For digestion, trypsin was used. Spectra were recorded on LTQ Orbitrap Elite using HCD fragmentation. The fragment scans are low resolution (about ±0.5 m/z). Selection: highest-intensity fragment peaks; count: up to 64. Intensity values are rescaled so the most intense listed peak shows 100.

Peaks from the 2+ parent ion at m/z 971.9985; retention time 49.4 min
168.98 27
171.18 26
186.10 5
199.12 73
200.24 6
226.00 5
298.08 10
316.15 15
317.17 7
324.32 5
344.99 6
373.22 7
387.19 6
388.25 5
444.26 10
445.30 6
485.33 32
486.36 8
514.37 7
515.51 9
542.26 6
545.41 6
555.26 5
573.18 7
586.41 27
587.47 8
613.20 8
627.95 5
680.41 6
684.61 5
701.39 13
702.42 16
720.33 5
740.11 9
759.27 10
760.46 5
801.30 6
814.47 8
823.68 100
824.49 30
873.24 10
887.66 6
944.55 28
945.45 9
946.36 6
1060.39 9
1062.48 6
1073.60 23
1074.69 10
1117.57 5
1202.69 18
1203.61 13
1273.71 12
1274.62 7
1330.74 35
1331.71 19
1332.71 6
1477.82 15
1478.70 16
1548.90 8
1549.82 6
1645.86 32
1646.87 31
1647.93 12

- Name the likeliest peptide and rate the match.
  VVVPAFGAEEGWDTPAGLK, probability 99%

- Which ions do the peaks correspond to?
  485.33 (y(5)); 586.41 (y(6)); 701.39 (y(7)); 887.66 (y(8)); 944.55 (y(9)); 1073.60 (y(10)); 1202.69 (y(11)); 1273.71 (y(12)); 1330.74 (y(13)); 1477.82 (y(14)); 1548.90 (y(15)); 1645.86 (y(16)); 823.68 (y(16) 2+); 873.24 (y(17) 2+); 199.12 (b(2)); 298.08 (b(3)); 814.47 (y(16)-H2O 2+); 171.18 (a(2)); 486.36 (y(5) 13C); 587.47 (y(6) 13C); 945.45 (y(9) 13C); 1074.69 (y(10) 13C); 1203.61 (y(11) 13C); 1274.62 (y(12) 13C); 1331.71 (y(13) 13C); 1478.70 (y(14) 13C); 1549.82 (y(15) 13C); 1646.87 (y(16) 13C)

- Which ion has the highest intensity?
  The identity of the m/z 823.68 peak is y(16) 2+: the last 16 residues (PAFGAEEGWDTPAGLK), charge 2+.

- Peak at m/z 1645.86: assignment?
  The peak at m/z 1645.86 is y(16): the last 16 residues (PAFGAEEGWDTPAGLK), charge 1+.

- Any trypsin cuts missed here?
  No, none.